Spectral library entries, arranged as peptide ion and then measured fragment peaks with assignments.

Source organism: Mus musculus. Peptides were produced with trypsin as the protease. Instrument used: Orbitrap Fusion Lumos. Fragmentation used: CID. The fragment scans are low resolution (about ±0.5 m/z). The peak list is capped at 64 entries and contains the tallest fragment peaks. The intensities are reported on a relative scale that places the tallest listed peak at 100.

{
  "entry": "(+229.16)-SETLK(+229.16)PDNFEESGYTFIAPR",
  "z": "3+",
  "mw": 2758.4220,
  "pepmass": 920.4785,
  "msms": [[509.38, 23.5, "b5^2+"], [614.78, 10.4], [615.53, 100.0, "b7^2+"], [645.37, 11.1], [685.50, 14.9], [718.52, 11.2], [799.01, 14.9], [801.40, 11.3], [810.43, 29.9, "b10^2+"], [848.66, 9.2], [854.62, 14.9], [855.47, 13.1], [856.60, 73.4], [860.67, 12.4], [864.59, 18.8], [865.75, 9.5], [866.66, 13.9], [874.83, 33.7, "b11^2+"], [875.88, 13.0], [879.54, 9.3], [884.55, 20.8], [887.88, 22.0], [888.59, 25.1], [889.58, 9.8], [893.46, 31.1], [896.71, 10.7], [898.89, 14.8], [900.03, 11.7], [900.78, 12.2], [902.64, 31.1], [903.75, 19.9], [908.75, 11.5], [947.27, 10.7, "b13^2+"], [963.02, 13.5], [1011.55, 24.5, "y9"], [1012.55, 18.0, "y9 M+1"], [1013.33, 12.2], [1017.69, 9.9, "b5"], [1032.71, 9.5], [1050.24, 13.8], [1070.20, 19.9, "b15-18^2+"], [1071.53, 9.5], [1079.43, 17.6, "b15^2+"], [1085.66, 11.8], [1107.24, 9.3, "y17^2+"], [1136.26, 12.3], [1140.68, 20.0, "y10"], [1143.74, 16.8, "b16-18^2+"], [1152.78, 10.8, "b16^2+"], [1157.89, 12.4, "y18^2+"], [1192.87, 10.5], [1195.82, 14.6], [1209.06, 12.6, "b17^2+"], [1244.85, 15.4, "b18^2+"], [1265.97, 18.6], [1269.71, 11.8, "y11"], [1292.81, 22.2], [1301.41, 50.8], [1302.38, 37.4], [1303.45, 17.1], [1530.81, 56.2, "y13"], [1531.82, 26.2, "y13 M+1"], [1742.90, 24.8, "y15"], [1743.95, 9.4, "y15 M+1"]]
}
Est. probability: 99%